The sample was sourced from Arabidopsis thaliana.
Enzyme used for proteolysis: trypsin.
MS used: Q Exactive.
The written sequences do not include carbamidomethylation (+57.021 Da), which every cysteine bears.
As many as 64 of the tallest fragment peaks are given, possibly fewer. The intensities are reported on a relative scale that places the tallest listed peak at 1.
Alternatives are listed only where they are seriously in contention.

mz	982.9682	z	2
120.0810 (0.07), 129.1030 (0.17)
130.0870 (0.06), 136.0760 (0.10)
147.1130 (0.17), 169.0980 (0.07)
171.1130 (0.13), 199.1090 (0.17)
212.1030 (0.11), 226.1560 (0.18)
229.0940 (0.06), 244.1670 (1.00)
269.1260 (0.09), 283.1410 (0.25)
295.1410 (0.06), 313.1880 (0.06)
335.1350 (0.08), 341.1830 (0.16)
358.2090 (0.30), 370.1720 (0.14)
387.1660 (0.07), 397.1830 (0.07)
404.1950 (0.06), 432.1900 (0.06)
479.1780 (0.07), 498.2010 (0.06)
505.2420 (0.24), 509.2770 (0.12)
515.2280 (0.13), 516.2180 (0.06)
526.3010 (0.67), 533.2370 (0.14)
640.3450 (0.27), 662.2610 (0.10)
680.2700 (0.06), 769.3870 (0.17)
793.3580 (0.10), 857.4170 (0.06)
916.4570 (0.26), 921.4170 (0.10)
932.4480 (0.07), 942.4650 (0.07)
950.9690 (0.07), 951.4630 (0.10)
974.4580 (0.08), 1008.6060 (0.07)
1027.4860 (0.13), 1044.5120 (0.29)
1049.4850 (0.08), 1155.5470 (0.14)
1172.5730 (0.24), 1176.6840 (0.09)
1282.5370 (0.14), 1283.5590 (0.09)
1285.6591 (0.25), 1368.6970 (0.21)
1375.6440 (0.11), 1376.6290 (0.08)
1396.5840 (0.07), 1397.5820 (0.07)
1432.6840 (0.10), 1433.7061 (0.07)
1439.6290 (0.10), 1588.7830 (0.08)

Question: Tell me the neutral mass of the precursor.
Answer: 1963.922 Da, where the mass equals 2 times (m/z − 1.00728).

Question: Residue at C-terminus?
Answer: Lysine, written K.

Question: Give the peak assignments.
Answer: 147.1130 [y1 +K]; 244.1670 [y2 +P]; 358.2090 [y3 +N]; 526.3010 [y5 +PA]; 640.3450 [y6 +N]; 769.3870 [y7 +E]; 916.4570 [y8 +F]; 1044.5120 [y9 +Q]; 1172.5730 [y10 +Q]; 1285.6591 [y11 +L]; 1432.6840 [y12 +M[+15.9949]]; 932.4480 [y16^2]; 199.1090 [b2 +TP]; 370.1720 [b4 +NG]; 533.2370 [b5 +Y]; 680.2700 [b6 +M[+15.9949]]; 793.3580 [b7 +L]; 921.4170 [b8 +Q]; 1049.4850 [b9 +Q]; 1439.6290 [b12 +FEN]; 129.1030 [y1-H2O]; 130.0870 [y1-NH3]; 226.1560 [y2-H2O]; 341.1830 [y3-NH3]; 509.2770 [y5-NH3]; 1027.4860 [y9-NH3]; 1155.5470 [y10-NH3]; 1368.6970 [y12-CH4SO]; 1588.7830 [y14-CH4SO]; 295.1410 [b3-H2O]; 515.2280 [b5-H2O]; 516.2180 [b5-NH3]; 662.2610 [b6-H2O]; 857.4170 [b8-CH4SO]; 171.1130 [a2]; 505.2420 [a5]; 950.9690 [prec-CH4SO^2]; 974.4580 [prec-NH3^2]; 169.0980 [internal PA]; 212.1030 [internal PN]; 269.1260 [internal PNG]; 283.1410 [internal NPA]; 335.1350 [internal NGY]; 397.1830 [internal NPAN]; 404.1950 [internal QQF]; 432.1900 [internal PNGY]; 120.0810 [imm. F]; 136.0760 [imm. Y]; 951.4630 [prec-CH4SO^2 13C]

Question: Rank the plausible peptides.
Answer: TPNGYM[+15.9949]LQQFENPANPK [very high]